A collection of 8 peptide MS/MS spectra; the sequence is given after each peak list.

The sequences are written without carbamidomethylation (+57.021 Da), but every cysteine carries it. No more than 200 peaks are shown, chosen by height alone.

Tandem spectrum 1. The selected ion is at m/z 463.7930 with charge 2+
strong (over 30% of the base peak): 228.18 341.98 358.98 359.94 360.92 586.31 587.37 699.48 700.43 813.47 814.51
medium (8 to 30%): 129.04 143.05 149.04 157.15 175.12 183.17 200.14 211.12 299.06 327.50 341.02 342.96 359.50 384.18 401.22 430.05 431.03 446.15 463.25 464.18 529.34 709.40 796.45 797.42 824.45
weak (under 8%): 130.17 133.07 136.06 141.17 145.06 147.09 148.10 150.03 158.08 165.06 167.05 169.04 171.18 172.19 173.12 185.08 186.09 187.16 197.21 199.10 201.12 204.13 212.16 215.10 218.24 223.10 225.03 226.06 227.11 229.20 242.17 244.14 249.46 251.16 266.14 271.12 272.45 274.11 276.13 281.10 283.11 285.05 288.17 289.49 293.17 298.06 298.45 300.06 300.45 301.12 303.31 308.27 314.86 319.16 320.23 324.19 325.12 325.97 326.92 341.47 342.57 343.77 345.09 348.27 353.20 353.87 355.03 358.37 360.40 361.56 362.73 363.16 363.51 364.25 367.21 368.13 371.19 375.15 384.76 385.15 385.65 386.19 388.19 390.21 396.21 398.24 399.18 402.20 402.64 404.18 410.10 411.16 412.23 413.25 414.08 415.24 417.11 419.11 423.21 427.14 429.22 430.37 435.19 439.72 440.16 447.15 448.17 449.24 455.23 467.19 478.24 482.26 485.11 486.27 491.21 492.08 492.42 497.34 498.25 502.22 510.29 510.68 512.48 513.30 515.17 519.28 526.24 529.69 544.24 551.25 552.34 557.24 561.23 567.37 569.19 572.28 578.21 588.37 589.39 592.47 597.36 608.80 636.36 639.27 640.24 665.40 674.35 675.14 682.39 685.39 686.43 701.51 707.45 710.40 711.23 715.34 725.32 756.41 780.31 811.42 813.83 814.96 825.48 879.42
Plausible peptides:
1. INIGQIIR - near certain
Chemical formula: C41H75N13O11; Calculated monoisotopic mass: 925.5709 Da; Precursor error: +0.6 ppm; Protein match: DUF2993 domain-containing protein (Tery_1292, Q116F1)
Assignments:
586.31  y5
699.48  y6
813.47  y7
700.43  y6 iso1
228.18  b2
587.37  y5 iso1
175.12  y1
796.45  y7-NH3
529.34  y4
200.14  a2
401.22  y3
211.12  b2-NH3
384.18  y3-NH3
157.15  y1-H2O
288.17  y2
402.20  y3 iso1
526.24  b5
324.19  b3-NH3
398.24  b4

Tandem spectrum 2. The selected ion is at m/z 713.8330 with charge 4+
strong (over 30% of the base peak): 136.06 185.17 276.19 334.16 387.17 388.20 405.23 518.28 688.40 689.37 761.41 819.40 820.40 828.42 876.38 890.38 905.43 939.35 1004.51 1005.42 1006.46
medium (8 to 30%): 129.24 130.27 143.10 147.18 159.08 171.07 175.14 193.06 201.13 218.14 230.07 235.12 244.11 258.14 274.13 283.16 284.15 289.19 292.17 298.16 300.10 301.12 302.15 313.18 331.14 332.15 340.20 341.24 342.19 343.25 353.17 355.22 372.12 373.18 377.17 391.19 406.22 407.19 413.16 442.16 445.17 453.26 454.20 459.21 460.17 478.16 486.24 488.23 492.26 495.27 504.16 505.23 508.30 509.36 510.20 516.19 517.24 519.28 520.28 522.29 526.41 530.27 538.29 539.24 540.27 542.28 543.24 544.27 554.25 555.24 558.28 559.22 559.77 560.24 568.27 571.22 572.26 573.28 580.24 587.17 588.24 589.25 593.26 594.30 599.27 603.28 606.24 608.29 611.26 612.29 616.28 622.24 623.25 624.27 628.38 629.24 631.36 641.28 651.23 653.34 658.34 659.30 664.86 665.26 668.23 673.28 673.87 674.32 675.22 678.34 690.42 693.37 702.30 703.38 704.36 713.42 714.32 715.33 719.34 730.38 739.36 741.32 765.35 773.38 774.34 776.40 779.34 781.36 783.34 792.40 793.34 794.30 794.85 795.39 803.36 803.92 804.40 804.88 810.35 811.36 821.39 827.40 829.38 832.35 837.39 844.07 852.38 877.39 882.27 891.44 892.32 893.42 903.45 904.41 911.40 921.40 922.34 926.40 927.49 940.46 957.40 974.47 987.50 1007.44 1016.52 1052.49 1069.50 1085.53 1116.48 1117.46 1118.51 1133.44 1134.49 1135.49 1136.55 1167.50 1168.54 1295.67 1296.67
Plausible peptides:
1. VAYFGTGDQIGYADNFQDAMGILEEK - near certain
Chemical formula: C127H186N30O43S; Calculated monoisotopic mass: 2851.3011 Da; Precursor error: +0.6 ppm; Protein match: Flavodoxin (fld, O52659)
Assignments:
688.40  y6
518.28  y4
136.06  Imm-Y
1005.42  y9
689.37  y6 iso1
276.19  y2
819.40  y7
387.17  y3-H2O
1006.46  y9 iso1
334.16  b3
405.23  y3
939.35  b9
890.38  y8
171.07  b2
519.28  y4 iso1
147.18  y1
631.36  y5
891.44  y8 iso1
940.46  b9 iso1
921.40  b9-H2O
1133.44  y10
538.29  b5
1052.49  b10
143.10  a2
811.36  b8
957.40  y17++
678.34  b7-H2O
406.22  y3 iso1

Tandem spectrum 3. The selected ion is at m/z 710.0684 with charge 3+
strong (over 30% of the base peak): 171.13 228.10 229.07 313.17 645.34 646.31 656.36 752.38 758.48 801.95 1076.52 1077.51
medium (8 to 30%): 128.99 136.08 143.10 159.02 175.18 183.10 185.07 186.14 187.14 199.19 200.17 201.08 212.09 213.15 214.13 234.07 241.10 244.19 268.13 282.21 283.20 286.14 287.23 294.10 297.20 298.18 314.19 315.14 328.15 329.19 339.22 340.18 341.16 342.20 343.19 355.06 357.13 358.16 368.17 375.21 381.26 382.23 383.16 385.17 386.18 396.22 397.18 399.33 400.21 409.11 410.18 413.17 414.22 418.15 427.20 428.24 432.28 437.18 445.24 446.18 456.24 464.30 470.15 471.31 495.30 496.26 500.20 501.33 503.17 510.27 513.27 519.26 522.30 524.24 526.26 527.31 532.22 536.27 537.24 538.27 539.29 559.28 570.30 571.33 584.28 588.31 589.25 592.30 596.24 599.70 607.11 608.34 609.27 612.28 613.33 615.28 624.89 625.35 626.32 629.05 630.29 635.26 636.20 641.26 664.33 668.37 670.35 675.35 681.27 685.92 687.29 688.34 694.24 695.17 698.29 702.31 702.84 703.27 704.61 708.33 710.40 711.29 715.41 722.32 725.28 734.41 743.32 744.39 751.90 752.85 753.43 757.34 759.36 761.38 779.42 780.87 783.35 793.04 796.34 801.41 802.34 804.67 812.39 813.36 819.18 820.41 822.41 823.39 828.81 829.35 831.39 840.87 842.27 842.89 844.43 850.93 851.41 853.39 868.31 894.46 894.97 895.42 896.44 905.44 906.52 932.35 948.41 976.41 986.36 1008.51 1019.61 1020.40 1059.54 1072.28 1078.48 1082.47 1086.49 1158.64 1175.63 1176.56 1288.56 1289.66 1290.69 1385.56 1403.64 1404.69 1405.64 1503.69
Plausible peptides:
1. LGGLSVVVNNVGNFLGRPTSK - near certain
Chemical formula: C94H158N28O28; Calculated monoisotopic mass: 2127.1800 Da; Precursor error: +1.6 ppm; Protein match: Short-chain dehydrogenase/reductase SDR (Tery_0698, Q118E1)
Assignments:
1076.52  y10
1077.51  y10 iso1
228.10  b3
645.34  y6
313.17  a4
171.13  b2
752.38  y14++
758.48  y7
646.31  y6 iso1
1175.63  y11
432.28  y4
1403.64  y13
894.46  y17++
1176.56  y11 iso1
410.18  b5-H2O
905.44  y8
414.22  y4-H2O
702.31  y13++
759.36  y7 iso1
1019.61  y9
801.41  y15++
341.16  b4
588.31  y5
850.93  y16++
822.41  b9-NH3
143.10  a2
571.33  y5-NH3
234.07  y2
685.92  b14++
1289.66  y12
570.30  y5-H2O
612.28  b13++

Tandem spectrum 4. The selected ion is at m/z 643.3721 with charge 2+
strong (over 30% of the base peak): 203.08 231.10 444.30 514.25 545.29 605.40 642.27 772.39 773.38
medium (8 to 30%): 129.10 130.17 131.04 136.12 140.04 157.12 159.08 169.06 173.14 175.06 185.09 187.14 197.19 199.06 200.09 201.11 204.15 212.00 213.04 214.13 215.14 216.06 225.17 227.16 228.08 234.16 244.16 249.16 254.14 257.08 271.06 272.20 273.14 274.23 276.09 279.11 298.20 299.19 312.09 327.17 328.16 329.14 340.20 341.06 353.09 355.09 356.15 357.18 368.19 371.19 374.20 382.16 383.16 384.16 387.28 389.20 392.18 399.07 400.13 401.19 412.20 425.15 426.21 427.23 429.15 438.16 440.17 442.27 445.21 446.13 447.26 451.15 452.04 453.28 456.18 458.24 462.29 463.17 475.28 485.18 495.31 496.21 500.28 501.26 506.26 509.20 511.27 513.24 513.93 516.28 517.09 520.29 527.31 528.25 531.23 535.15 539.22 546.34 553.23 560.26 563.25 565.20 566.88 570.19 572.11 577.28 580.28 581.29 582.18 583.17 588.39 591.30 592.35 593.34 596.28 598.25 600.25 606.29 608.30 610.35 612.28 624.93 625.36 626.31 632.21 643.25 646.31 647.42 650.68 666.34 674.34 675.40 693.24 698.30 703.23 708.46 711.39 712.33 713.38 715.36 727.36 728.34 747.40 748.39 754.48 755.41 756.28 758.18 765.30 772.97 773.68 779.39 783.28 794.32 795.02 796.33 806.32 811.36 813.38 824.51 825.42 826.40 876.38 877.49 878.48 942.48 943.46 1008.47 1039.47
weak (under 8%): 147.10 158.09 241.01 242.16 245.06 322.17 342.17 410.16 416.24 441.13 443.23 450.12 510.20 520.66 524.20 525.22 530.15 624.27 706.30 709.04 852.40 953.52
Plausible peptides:
1. TELGLPSLTNIK - near certain
Chemical formula: C57H100N14O19; Calculated monoisotopic mass: 1284.7289 Da; Precursor error: +0.6 ppm; Protein match: ATPase (AAA+ superfamily)-like (Tery_3115, Q10ZS6)
Assignments:
772.39  y7
231.10  b2
514.25  b5
203.08  a2
374.20  y3
942.48  y9
356.15  y3-H2O
213.04  b2-H2O
475.28  y4
129.10  y1-H2O
401.19  b4
496.21  b5-H2O
588.39  y5
698.30  b7
943.46  y9 iso1
1008.47  b10-H2O
811.36  b8
675.40  y6
242.16  y2-H2O
147.10  y1

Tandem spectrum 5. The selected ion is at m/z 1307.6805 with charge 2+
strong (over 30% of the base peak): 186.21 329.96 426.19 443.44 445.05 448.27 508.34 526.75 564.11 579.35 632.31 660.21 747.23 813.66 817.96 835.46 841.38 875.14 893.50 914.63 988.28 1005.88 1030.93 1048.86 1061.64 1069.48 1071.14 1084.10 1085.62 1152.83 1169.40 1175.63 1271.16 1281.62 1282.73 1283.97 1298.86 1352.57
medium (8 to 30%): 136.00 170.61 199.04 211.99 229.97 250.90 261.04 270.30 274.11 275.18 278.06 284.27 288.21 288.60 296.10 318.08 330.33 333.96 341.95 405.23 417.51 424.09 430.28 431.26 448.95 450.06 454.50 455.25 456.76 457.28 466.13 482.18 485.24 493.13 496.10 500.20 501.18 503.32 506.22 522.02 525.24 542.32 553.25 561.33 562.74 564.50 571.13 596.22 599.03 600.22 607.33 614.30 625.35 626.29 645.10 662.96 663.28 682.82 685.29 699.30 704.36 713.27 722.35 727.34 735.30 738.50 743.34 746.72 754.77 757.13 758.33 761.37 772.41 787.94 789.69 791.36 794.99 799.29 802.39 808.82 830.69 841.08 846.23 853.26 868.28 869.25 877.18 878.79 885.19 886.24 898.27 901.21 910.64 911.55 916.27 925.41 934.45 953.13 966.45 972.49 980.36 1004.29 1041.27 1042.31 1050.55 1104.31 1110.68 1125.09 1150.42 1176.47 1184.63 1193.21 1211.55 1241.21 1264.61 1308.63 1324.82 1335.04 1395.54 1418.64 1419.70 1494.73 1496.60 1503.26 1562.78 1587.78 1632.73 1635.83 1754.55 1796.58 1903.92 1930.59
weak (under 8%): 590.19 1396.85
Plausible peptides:
1. IFTSIEYQTLHPVVQVVPDSGER - very likely
Chemical formula: C118H184N30O37; Calculated monoisotopic mass: 2613.3439 Da; Precursor error: +1.0 ppm; Protein match: Taurine dioxygenase (Tery_3110, Q10ZT1)
Assignments:
1281.62  y12
1282.73  y12 iso1
448.27  y4
1298.86  precursor-H2O++
1085.62  y10
660.21  y6
261.04  b2
1632.73  y15
1418.64  y13
431.26  b4-H2O or y4-NH3
1419.70  y13 iso1
663.28  a6
1184.63  y11
136.00  Imm-Y

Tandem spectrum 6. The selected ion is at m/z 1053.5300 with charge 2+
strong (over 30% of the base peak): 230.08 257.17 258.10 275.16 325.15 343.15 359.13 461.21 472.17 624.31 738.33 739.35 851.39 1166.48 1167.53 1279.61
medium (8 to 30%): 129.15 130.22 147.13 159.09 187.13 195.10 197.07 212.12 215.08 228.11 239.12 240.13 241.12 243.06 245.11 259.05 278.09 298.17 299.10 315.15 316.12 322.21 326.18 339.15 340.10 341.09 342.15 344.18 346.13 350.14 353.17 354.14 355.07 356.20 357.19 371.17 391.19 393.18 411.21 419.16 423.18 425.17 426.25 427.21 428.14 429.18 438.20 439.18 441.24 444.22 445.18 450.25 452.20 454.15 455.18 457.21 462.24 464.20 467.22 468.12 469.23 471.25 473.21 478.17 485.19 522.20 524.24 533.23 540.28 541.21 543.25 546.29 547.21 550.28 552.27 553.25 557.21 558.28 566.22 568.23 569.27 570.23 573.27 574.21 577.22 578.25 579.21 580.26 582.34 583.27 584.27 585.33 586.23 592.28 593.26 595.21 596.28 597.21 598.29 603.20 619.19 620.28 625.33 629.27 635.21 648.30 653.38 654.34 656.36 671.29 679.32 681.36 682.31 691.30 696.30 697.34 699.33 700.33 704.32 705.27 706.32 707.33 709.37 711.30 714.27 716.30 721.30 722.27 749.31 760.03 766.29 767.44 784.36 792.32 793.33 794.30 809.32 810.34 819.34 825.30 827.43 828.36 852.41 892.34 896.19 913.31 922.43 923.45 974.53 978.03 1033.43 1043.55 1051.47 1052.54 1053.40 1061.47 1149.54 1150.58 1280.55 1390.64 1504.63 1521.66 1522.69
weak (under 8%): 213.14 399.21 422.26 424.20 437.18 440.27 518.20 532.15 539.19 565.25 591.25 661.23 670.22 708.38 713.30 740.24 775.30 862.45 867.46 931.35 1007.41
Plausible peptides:
1. ITQELNQLDEAINYWQK - near certain
Chemical formula: C94H144N24O31; Calculated monoisotopic mass: 2105.0429 Da; Precursor error: +1.2 ppm; Protein match: Methyltransferase FkbM family (Tery_1251, Q116H8)
Assignments:
738.33  y5
461.21  y3
258.10  y2-NH3
472.17  b4
624.31  y4
325.15  b3-H2O
1166.48  y9
257.17  y2-H2O
1279.61  y10
1167.53  y9 iso1
343.15  b3
851.39  y6
275.16  y2
739.35  y5 iso1
315.15  a3
1051.47  y8
197.07  b2-H2O
922.43  y7
159.09  Imm-W
1521.66  y12
1280.55  y10 iso1
585.33  b5
444.22  a4 or y3-NH3
455.18  b4-NH3
625.33  y4 iso1
1522.69  y12 iso1
568.23  b5-NH3
462.24  y3 iso1
215.08  b2
454.15  b4-H2O
721.30  y5-NH3
473.21  b4 iso1
1052.54  y8 iso1
852.41  y6 iso1
827.43  b7
699.33  b6
1390.64  y11-NH3
187.13  a2
671.29  a6
681.36  b6-H2O
147.13  y1
700.33  b6 iso1
722.27  y5-NH3 iso1
828.36  b7 iso1

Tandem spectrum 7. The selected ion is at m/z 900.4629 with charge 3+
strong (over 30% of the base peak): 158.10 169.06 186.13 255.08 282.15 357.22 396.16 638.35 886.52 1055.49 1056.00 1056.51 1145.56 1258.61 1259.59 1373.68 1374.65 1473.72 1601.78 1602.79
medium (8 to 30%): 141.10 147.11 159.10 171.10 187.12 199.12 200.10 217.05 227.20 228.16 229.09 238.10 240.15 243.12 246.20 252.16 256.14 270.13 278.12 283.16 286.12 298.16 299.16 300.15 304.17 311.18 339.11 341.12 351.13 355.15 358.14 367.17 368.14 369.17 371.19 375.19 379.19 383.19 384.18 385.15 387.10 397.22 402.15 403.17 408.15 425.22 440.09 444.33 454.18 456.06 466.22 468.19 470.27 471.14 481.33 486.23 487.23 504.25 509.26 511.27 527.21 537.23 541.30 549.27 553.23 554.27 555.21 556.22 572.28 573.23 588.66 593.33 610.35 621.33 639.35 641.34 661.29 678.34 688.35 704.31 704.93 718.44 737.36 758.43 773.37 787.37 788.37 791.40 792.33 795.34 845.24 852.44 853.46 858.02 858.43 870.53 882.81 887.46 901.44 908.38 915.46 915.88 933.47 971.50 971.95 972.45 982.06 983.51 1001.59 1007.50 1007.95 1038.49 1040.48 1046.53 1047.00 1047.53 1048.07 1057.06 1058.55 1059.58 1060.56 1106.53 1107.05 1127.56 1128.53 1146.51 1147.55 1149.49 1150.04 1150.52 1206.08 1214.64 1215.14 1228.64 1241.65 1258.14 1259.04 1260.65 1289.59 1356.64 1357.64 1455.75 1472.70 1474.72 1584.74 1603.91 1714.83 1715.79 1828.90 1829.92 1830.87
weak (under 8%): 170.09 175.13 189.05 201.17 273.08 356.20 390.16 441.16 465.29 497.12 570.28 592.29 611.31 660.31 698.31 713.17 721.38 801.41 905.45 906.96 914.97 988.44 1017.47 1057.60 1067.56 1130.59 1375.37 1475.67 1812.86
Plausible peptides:
1. NASESTPAINLEVDLSGDLLREEVK - near certain
Chemical formula: C114H191N31O44; Calculated monoisotopic mass: 2698.3661 Da; Precursor error: +0.3 ppm; Protein match: Uncharacterized protein (Tery_4957, Q10V53)
Assignments:
1056.00  y19++
186.13  b2
158.10  a2
1145.56  y10
1258.61  y11
169.06  b2-NH3
886.52  y7
1373.68  y12
357.22  y3-H2O
1602.79  y14 iso1
1601.78  y14
255.08  b3-H2O
1146.51  y10 iso1
887.46  y7 iso1
1058.55  y9
1829.92  y16 iso1
1828.90  y16
228.16  y2-H2O
1472.70  y13
1059.58  y9 iso1
773.37  y6
246.20  y2
971.50  y17++
858.02  y15++
375.19  y3
1715.79  y15 iso1
471.14  b5-H2O
1149.49  y21++
1714.83  y15
402.15  b4
1001.59  y8
1127.56  y10-H2O
1241.65  y11-NH3
504.25  y4
983.51  y8-H2O
147.11  y1
914.97  y16++
801.41  y14++
273.08  b3
721.38  b14++
660.31  y5

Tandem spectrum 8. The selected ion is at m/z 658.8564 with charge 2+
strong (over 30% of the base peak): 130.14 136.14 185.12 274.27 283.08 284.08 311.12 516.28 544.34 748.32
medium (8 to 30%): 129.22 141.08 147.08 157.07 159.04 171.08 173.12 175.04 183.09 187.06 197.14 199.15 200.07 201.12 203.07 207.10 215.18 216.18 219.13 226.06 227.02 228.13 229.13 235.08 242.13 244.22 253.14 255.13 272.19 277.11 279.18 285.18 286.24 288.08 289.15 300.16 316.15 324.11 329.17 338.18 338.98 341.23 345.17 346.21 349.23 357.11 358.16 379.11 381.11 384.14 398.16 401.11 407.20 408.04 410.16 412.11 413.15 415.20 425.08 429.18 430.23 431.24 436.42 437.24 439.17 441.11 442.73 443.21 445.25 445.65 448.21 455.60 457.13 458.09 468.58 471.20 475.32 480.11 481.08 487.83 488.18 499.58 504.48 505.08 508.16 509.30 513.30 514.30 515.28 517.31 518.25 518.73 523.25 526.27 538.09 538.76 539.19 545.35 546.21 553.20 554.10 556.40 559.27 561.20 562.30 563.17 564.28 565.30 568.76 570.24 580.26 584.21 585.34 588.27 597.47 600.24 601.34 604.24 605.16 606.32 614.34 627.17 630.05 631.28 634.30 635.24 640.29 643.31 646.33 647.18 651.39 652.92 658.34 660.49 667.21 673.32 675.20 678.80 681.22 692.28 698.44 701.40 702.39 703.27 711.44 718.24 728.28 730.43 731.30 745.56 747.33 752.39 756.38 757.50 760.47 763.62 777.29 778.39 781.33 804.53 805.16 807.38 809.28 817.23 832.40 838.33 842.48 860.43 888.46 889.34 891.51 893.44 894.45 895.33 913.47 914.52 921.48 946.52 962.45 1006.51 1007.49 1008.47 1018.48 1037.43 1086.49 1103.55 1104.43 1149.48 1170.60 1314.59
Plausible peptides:
1. FYIYSVHFIK - near certain
Chemical formula: C68H93N13O14; Calculated monoisotopic mass: 1315.6965 Da; Precursor error: +1.3 ppm; Protein match: NifZ (Tery_4129, Q10X87)
Assignments:
283.08  a2
136.14  Imm-Y
311.12  b2
130.14  y1-NH3
544.34  y4
893.44  y7
407.20  y3
147.08  y1
894.45  y7 iso1
545.35  y4 iso1
730.43  y6
559.27  a4
643.31  y5
1006.51  y8
1170.60  b9

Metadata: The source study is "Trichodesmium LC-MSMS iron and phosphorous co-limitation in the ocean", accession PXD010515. Source organism: Trichodesmium erythraeum IMS101. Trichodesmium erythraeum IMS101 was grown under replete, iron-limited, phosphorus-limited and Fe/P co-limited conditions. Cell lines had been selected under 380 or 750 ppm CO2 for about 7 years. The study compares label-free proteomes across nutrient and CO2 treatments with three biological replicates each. Sample conditions: strain: IMS101. Digestion of the proteins employed trypsin. MS/MS acquired on Orbitrap Fusion. Fragment masses are of low resolution, good to about 0.5 m/z.